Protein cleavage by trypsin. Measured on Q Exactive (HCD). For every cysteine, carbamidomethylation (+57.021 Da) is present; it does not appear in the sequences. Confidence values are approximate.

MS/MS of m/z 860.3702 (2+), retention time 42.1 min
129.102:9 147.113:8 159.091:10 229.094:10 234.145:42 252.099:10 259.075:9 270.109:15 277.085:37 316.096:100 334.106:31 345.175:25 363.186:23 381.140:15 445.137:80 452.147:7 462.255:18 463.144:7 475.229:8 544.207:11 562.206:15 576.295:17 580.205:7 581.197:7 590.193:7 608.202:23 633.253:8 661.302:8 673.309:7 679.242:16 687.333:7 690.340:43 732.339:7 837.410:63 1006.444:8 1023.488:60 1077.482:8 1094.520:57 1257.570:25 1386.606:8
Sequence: EGM(+15.99)EYAWFNNVESK
ID confidence: 98%
Mods: oxidation on M3
Elemental formula: C76H106N18O26S
Calculated monoisotopic mass: 1718.7246 Da
Error: +0.7 ppm
Intensity explained: 88%
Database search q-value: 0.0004
Order not shown by the fragments: E1-M3
Identified fragments: 129.102 (y1-18), 147.113 (y1), 159.091 (imm. W), 229.094 (int. NN), 234.145 (y2), 259.075 (int. M(+15.99)E-18), 270.109 (b3-64), 277.085 (int. M(+15.99)E), 316.096 (b3-18), 334.106 (b3), 345.175 (y3-18), 363.186 (y3), 445.137 (b4-18), 462.255 (y4), 463.144 (b4), 475.229 (int. FNNV), 576.295 (y5), 608.202 (b5-18), 633.253 (b6-64), 673.309 (y6-17), 679.242 (b6-18), 690.340 (y6), 837.410 (y7), 1006.444 (y8-17), 1023.488 (y8), 1077.482 (y9-17), 1094.520 (y9), 1257.570 (y10), 1386.606 (y11)